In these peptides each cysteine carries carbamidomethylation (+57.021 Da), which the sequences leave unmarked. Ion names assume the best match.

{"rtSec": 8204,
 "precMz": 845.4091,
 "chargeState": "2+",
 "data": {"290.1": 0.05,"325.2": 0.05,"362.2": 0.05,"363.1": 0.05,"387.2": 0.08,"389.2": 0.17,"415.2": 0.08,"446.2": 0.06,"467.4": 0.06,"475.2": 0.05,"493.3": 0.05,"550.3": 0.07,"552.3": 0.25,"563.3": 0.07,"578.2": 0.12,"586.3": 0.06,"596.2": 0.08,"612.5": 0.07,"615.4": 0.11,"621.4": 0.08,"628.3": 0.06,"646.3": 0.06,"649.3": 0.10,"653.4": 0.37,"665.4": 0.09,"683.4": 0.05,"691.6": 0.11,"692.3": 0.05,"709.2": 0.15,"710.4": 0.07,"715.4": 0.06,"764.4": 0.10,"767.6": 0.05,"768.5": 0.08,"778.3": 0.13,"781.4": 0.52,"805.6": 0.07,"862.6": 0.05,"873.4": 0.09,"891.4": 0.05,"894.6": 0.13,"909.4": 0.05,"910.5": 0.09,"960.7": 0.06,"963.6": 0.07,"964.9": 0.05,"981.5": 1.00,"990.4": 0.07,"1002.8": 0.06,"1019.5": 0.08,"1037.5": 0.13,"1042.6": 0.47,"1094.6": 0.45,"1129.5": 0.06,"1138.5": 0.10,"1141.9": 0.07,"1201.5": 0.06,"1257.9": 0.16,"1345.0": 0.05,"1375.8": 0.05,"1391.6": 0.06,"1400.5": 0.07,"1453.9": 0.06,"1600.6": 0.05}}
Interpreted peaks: y2 at 290.1, y3 at 389.2, y4 at 552.3, y5 at 653.4, y6 at 781.4, y7 at 894.6, y8 at 981.5, y9 at 1094.6, y10 at 1257.9, b5 at 596.2, b6 at 709.2, b8 at 909.4, b9 at 1037.5, b10 at 1138.5, y6-NH3 at 764.4, y8-H2O at 963.6, b4-H2O at 415.2, b5-H2O at 578.2, b7-H2O at 778.3, b8-H2O at 891.4, b9-H2O at 1019.5, a7 at 768.5
Candidate peptides: {"SESEYISLQTYVDR": "99%"}
Mods: none; Chemical formula: C73H112N18O28; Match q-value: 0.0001; Precursor neutral mass: 1688.804 Da; Order not shown by the fragments: S1-E4, D13-R14

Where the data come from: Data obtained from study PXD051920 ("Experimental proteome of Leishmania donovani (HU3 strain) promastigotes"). The sample was prepared from Leishmania donovani. Mid-log promastigotes lysed in SDS/urea buffer; S-Trap trypsin digestion or short-run SDS-PAGE in-gel digestion with trypsin or chymotrypsin; C18 desalting; nanoLC (180 min gradient, C18) on LTQ-Orbitrap Velos Pro, top-20 DDA with dynamic exclusion. Experimental condition: strain: HU3; material: promastigote cells; time: mid-logarithmic growth phase; medium: RPMI with 10% fetal bovine serum and hemin. Proteins were digested with trypsin. The measurements were made on LTQ Orbitrap Velos. Fragment masses are of low resolution, good to about 0.5 m/z.